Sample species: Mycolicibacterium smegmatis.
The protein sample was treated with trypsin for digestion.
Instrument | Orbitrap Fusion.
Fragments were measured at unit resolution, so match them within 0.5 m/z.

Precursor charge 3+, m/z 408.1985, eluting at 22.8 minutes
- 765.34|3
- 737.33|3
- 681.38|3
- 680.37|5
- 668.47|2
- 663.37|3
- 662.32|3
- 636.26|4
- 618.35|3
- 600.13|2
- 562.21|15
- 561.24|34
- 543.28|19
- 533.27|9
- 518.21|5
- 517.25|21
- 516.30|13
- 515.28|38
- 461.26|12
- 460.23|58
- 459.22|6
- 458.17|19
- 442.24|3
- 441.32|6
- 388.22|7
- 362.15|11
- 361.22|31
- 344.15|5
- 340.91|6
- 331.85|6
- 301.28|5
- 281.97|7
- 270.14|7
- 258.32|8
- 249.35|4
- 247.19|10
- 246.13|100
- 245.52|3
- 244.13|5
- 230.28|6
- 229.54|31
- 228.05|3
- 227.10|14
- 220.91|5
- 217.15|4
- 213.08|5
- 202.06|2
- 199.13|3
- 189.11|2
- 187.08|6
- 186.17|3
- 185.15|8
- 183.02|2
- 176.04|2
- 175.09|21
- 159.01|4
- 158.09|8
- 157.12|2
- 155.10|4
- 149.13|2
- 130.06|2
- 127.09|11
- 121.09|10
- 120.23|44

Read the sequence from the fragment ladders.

At charge 3+, a precursor m/z of 408.1985 gives a neutral mass of 1221.574 Da.

The y series is read from the C-terminus and starts from water plus a proton (19.018):
y1 175.09: +156.07 = R
y2 246.13: +71.04 = A
y3 361.22: +115.09 = D
y4 458.17: +96.95 = P
y5 515.28: +57.11 = G
y6 662.32: +147.04 = F
Delta mass, final y ion to intact peptide (MH+): 560.26 = a gap, left open

b-ion ladder, read starting at the N-terminus, from a single proton (1.007):
b2 244.13: +243.12 = maybe D + K/Q, or E + N, or G + W, or R + S; order not shown
b4 460.23: +216.10 = maybe D + T, or E + S; order not shown
b5 561.24: +101.01 = T
b7 765.34: +204.10 = maybe F + G, or G + M(+15.99); order not shown

What the steps support is <243.12><216.10>TFGPDAR; they leave the rest open.

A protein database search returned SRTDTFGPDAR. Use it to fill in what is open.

243.12: SR, 243.133 by calculation
216.10: TD, 216.075 by calculation
Whole peptide: calculated 1221.574 Da, measured 1221.574.

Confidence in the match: secure, 99%
Peak identities: 120.23 = imm F, 157.12 = y1-H2O, 158.09 = y1-NH3, 175.09 = y1, 227.10 = b2-NH3, 229.54 = y4(2+), 244.13 = b2, 246.13 = y2, 258.32 = y5(2+), 344.15 = y3-NH3, 361.22 = y3, 362.15 = y3 isotope, 458.17 = y4, 459.22 = y4 isotope, 460.23 = b4, 461.26 = b4 isotope, 515.28 = y5, 516.30 = y5 isotope, 533.27 = a5, 543.28 = b5-H2O, 561.24 = b5, 562.21 = b5 isotope, 662.32 = y6, 765.34 = b7